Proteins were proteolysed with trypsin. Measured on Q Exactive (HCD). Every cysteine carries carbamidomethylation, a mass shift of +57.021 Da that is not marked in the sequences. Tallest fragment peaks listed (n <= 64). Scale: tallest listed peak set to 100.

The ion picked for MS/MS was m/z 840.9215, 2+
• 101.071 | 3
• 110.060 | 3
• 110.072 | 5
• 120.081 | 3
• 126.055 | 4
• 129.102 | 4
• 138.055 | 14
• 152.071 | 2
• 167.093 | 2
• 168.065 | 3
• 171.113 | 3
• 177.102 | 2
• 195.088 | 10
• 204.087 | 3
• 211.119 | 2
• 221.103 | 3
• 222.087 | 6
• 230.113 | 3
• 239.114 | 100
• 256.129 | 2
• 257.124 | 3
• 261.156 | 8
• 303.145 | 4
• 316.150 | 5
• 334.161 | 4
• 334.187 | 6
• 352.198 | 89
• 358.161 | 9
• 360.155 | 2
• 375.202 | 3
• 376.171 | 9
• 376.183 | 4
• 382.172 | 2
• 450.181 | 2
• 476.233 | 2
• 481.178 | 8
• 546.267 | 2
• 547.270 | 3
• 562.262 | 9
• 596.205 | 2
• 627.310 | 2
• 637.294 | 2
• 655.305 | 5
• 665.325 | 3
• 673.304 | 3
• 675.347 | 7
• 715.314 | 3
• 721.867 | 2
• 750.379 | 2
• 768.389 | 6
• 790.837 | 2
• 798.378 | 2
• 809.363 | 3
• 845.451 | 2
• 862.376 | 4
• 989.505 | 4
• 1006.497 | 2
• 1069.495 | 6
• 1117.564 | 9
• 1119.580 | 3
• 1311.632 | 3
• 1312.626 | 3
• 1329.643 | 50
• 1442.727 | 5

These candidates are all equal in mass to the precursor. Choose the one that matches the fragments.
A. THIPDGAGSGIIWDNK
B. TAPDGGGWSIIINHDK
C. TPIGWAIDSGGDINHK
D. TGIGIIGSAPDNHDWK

A

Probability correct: 99%
Ions assigned:
261.16	y2
376.18	y3
562.26	y4
675.35	y5
845.45	y7
989.51	y9
1117.56	y11
1329.64	y13
665.33	y13^2
1442.73	y14
721.87	y14^2
239.11	b2
352.20	b3
1006.50	b11
1119.58	b12
129.10	y1-H2O
1311.63	y13-H2O
1312.63	y13-NH3
221.10	b2-H2O
334.19	b3-H2O
546.27	b5-H2O
211.12	a2
171.11	int GI
110.07	Imm-H